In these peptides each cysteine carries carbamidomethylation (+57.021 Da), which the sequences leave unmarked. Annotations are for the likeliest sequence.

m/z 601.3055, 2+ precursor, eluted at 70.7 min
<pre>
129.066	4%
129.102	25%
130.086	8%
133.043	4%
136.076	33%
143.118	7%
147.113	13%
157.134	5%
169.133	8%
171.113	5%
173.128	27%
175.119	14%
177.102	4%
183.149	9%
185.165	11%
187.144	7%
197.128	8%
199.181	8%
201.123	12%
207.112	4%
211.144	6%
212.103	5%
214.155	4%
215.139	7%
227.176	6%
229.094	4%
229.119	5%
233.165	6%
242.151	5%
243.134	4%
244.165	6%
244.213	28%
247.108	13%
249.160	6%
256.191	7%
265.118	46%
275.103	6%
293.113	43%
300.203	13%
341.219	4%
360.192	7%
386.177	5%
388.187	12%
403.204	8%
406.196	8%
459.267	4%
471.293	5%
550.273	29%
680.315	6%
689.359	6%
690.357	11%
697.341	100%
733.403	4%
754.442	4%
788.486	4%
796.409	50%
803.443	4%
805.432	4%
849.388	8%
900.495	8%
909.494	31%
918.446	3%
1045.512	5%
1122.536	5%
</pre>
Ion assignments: {"175.119": "y1", "403.204": "y3", "550.273": "y4", "697.341": "y5", "796.409": "y6", "909.494": "y7", "293.113": "b2", "406.196": "b3", "386.177": "y3-NH3", "680.315": "y5-NH3", "275.103": "b2-H2O", "388.187": "b3-H2O", "265.118": "a2", "229.094": "int. NN", "136.076": "Y immonium"}
Peptide candidates:
- EYLVFFNNR (99%)
Mods: none; Precursor error: +3.1 ppm; Backbone bonds with an ion: 6 of 8; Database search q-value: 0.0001; Neutral mass: 1200.596 Da

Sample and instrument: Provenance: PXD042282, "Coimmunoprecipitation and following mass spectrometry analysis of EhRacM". Sampled organism(s): Entamoeba histolytica HM-1:IMSS. Experimental condition: strain: HM-1:IMSS; material: trophozoites; genotype: HA-EhRacM overexpression; treatment: DSP crosslinking; medium: BIS medium; extract: anti-HA co-immunoprecipitation eluate. Peptides were generated by digestion with trypsin. The data come from Orbitrap Fusion Lumos.